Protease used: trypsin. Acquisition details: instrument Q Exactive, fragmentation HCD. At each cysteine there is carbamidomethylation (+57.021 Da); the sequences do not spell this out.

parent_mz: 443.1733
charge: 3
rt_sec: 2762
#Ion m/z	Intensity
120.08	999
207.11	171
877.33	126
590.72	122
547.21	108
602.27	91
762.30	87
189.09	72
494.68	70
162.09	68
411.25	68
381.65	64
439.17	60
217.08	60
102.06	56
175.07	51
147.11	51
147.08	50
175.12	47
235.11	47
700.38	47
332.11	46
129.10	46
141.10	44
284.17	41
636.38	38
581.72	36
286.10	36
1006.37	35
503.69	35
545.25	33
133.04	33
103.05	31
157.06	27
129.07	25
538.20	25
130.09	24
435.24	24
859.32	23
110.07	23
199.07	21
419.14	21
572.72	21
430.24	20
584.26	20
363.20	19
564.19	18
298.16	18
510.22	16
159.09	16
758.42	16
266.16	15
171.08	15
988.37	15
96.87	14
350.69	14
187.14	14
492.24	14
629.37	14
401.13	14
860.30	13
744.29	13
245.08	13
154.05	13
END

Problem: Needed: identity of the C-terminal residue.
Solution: K, lysine.

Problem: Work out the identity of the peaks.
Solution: y1 +K = 147.11, y2 +H = 284.17, y4 +TC = 545.25, y5 +G = 602.27, y6 +C = 762.30, y6 2+ = 381.65, y7 +D = 877.33, y7 2+ = 439.17, y8 +E = 1006.37, y8 2+ = 503.69, y9 2+ +S = 547.21, y10 2+ +S = 590.72, b2 +FS = 235.11, y1-H2O = 129.10, y1-NH3 = 130.09, y2-H2O = 266.16, y5-H2O = 584.26, y6-H2O = 744.29, y7-H2O = 859.32, y7-NH3 = 860.30, y8-H2O = 988.37, y8-H2O 2+ = 494.68, y9-H2O 2+ = 538.20, y10-H2O 2+ = 581.72, a2 = 207.11, int. SS-CO = 147.08, int. SS-H2O = 157.06, int. SS = 175.07, int. SE-CO = 189.09, int. SE-H2O = 199.07, int. SE = 217.08, int. ED = 245.08, int. SED = 332.11, int. SSED = 419.14, E immonium = 102.06, H immonium = 110.07, F immonium = 120.08, C(cam) immonium = 133.04

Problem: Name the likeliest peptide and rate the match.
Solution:
1) FSSEDCGTCHK (99%)

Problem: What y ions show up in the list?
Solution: y1, y2, y4, y5, y6, y7, y8, y9 and y10.

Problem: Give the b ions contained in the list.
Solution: b2.